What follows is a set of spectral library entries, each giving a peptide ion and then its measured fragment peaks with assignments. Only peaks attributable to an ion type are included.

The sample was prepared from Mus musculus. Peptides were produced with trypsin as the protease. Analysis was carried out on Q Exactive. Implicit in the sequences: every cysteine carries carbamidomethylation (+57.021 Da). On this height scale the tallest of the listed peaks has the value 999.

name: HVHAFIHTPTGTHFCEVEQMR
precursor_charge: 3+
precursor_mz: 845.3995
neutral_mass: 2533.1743
peaks:
  1829.808: 94  # y15
  1693.744: 176  # y14 iso1
  1692.754: 143  # y14
  1591.697: 782  # y13
  1574.687: 92  # y13-NH3
  1494.651: 84  # y12
  1393.597: 153  # y11
  1236.540: 175  # y9 iso1
  1235.528: 174  # y9
  1150.026: 331  # y19(2+) iso1
  1149.523: 187  # y19(2+)
  1141.027: 193  # y19-NH3(2+)
  1140.527: 114  # y19-H2O(2+)
  1098.473: 557  # y8
  1072.491: 122  # y18-NH3(2+)
  1071.998: 81  # y18-H2O(2+)
  1045.496: 119  # y17(2+)
  1036.483: 83  # y17-H2O(2+)
  951.404: 454  # y7
  943.489: 78  # b8
  925.474: 76  # b8-H2O
  915.410: 97  # y15(2+)
  906.400: 201  # y15-H2O(2+)
  842.442: 105  # b7
  839.731: 85  # precursor-NH3(3+)
  796.853: 387  # y13(2+) iso1
  796.353: 316  # y13(2+)
  791.367: 148  # y6
  787.350: 86  # y13-H2O(2+)
  767.017: 119  # y19(3+) iso1
  766.687: 76  # y19(3+)
  705.380: 258  # b6
  677.389: 75  # a6
  662.331: 205  # y5
  618.260: 155  # y9(2+)
  592.300: 184  # b5
  563.262: 137  # y4
  469.256: 288  # int(HAFI)
  445.230: 94  # b4
  434.218: 183  # y3
  398.217: 113  # int(FIH)
  356.180: 631  # b3-H2O
  336.166: 350  # int(HTP)
  308.171: 76  # int(VHA)
  251.149: 78  # int(IH)
  239.114: 217  # int(HT)
  237.134: 814  # b2
  209.139: 999  # a2
  209.104: 338  # int(HA)
  175.119: 167  # y1
Assignment confidence: firm, 99%

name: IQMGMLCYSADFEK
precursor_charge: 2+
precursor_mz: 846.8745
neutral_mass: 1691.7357
peaks:
  1451.609: 348  # y12
  1320.552: 307  # y11
  1132.499: 293  # y9
  1019.410: 395  # y8
  859.380: 342  # y7
  696.319: 406  # y6
  609.293: 172  # y5
  538.250: 220  # y4
  423.224: 204  # y3
  320.108: 164  # int(MGM)
  242.150: 999  # b2
  225.123: 318  # b2-NH3
  147.113: 525  # y1
  136.076: 249  # imm. Y
  133.043: 159  # imm. C(cam)
  130.086: 266  # y1-NH3
  129.102: 481  # y1-H2O
  120.081: 339  # imm. F
Assignment confidence: firm, 99%

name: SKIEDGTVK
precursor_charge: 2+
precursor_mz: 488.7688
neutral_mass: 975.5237
peaks:
  761.401: 126  # y7
  648.319: 76  # y6
  519.276: 43  # y5
  480.258: 34  # precursor-NH3(2+)
  479.763: 27  # precursor-H2O(2+)
  445.253: 28  # y8(2+)
  404.250: 47  # y4
  329.218: 37  # b3
  258.144: 90  # int(GTV)
  246.181: 51  # y2
  240.134: 48  # int(GTV-H2O)
  216.134: 135  # b2
  199.108: 27  # b2-NH3
  198.123: 42  # b2-H2O
  147.113: 276  # y1
  130.086: 145  # y1-NH3
  129.102: 999  # y1-H2O
  102.055: 38  # imm. E
  101.108: 45  # imm. K
  86.097: 182  # imm. L/I
  84.081: 689  # imm. K-NH3
  84.045: 119  # imm. E-H2O
  72.081: 125  # imm. V
Assignment confidence: firm, 99%

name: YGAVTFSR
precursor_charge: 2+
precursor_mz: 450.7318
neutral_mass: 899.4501
peaks:
  737.392: 172  # y7
  680.371: 80  # y6
  609.334: 104  # y5
  510.266: 227  # y4
  409.218: 60  # y3
  392.192: 23  # y3-NH3
  292.128: 156  # b3
  262.149: 34  # y2
  249.123: 24  # int(TF)
  245.124: 45  # y2-NH3
  228.133: 28  # int(GAV)
  221.091: 396  # b2
  193.097: 93  # a2
  175.118: 233  # y1
  171.112: 40  # int(AV)
  158.092: 39  # y1-NH3
  143.118: 101  # int(AV-CO)
  136.075: 999  # imm. Y
  129.066: 25  # int(GA)
  120.081: 78  # imm. F
  112.087: 44  # imm. R-NH3
  101.071: 92  # int(GA-CO)
  74.060: 43  # imm. T
  72.081: 264  # imm. V
Assignment confidence: firm, 99%